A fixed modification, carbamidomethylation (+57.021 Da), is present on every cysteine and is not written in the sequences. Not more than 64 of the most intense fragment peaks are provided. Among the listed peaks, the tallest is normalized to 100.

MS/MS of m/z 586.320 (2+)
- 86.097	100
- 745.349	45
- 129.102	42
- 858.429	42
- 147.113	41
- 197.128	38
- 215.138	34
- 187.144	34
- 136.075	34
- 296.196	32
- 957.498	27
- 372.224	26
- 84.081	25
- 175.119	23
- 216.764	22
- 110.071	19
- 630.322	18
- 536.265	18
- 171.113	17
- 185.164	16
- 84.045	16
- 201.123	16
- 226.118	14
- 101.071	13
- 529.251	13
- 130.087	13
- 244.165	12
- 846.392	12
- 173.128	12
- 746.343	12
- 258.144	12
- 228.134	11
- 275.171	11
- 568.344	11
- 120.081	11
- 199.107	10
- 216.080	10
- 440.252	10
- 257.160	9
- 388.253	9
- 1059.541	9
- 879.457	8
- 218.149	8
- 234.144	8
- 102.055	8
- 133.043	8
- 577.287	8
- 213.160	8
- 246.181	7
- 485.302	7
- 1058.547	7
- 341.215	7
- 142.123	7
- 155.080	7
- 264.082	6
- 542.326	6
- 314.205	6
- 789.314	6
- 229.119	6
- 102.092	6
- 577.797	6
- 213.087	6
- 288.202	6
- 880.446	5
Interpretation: ITVIDGNSPQK (prob. 99%)
PTMs: none | Molecular formula: C50H86N14O18 | Monoisotopic mass: 1170.6245 Da | Share of listed intensity explained: 65% | Cleavages seen: 8 of 10 | Observed mass: 1170.625 Da
Ions assigned: 86.097 imm(L/I) | 745.349 y7 | 129.102 y1-H2O | 858.429 y8 | 147.113 y1 | 197.128 b2-H2O | 215.138 b2 | 187.144 a2 | 296.196 b3-H2O | 957.498 y9 | 372.224 y3 | 84.081 imm(K-NH3) | 630.322 y6 | 185.164 internal VI-CO | 84.045 imm(Q-NH3) | 201.123 internal TV | 226.118 internal PQ | 101.071 imm(Q) | 130.087 y1-NH3 | 173.128 internal TV-CO | 258.144 y2-NH3 | 275.171 y2 | 257.160 y2-H2O | 1059.541 y10 isotope | 879.457 b9-H2O | 213.160 internal VI | 1058.547 y10 | 314.205 b3 | 229.119 internal ID | 880.446 b9-NH3

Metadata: Digestion enzyme: trypsin. For these measurements the instrument was Q Exactive HF-X and fragmentation was done by HCD.